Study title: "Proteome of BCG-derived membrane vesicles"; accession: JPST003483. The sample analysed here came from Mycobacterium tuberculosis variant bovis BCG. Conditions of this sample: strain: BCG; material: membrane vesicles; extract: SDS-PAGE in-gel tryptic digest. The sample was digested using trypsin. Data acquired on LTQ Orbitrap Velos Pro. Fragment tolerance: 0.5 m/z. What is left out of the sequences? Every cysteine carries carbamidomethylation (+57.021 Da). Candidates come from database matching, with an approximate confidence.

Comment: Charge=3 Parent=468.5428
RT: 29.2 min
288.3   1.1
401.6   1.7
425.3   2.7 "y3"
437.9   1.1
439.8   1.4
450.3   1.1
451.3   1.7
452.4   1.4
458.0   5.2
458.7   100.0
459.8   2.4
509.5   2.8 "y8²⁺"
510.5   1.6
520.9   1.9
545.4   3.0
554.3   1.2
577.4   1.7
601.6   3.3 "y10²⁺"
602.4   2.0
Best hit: SDIAPELAEHLR and an iron(III) ion in place of three protons (+52.911 Da), position not fixed by the fragments, probability 0.40
Neutral mass: 1402.607 Da